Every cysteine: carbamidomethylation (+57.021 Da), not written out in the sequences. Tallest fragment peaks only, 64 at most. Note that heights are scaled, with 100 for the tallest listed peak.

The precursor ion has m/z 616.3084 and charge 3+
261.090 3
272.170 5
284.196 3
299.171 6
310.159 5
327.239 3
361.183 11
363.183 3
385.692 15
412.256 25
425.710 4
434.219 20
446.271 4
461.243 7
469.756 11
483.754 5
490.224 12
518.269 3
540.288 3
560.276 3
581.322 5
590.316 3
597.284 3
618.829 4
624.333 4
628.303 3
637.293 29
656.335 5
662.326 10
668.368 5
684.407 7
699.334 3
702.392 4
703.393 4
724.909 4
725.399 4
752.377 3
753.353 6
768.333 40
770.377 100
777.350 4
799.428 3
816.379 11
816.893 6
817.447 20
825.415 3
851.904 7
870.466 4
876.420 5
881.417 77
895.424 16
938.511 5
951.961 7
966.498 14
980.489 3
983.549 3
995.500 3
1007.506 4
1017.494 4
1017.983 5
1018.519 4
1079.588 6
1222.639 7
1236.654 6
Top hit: AAIRDENPVLMFEGER (prob. 50%); AAIRDENPVIMFEGER (prob. 50%)
Leucine and isoleucine cannot be told apart here.
Observed mass: 1845.903 Da
Interpreted peaks (top candidate): y3 = 361.183, b7++ = 385.692, b8-NH3++ = 425.710, b8++ = 434.219, b9++ = 483.754, y4 = 490.224, y5 = 637.293, b6 = 656.335, b7-NH3 = 753.353, y6 = 768.333, b7 = 770.377, y7 = 881.417, b9 = 966.498, y8 = 980.489, b10 = 1079.588

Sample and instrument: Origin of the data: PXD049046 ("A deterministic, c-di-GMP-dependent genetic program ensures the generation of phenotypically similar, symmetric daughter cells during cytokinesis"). Organism of origin: Myxococcus xanthus. Cells with biotin 100 µM and cephalexin 35 µg/ml for 4 h; RIPA lysis, streptavidin bead enrichment, on-bead trypsin digest, C18 desalting; nanoLC C18 40 min gradient, Orbitrap Exploris 480, data-dependent acquisition. Sample conditions: material: cells; treatment: biotin 100 µM and cephalexin 35 µg/ml; time: 4 h; medium: 1% CTT liquid medium; extract: streptavidin enrichment of biotinylated proteins, on-bead tryptic digest. Enzymatic digestion was performed using trypsin. The spectra come from Orbitrap Exploris 480, and fragmentation was by HCD.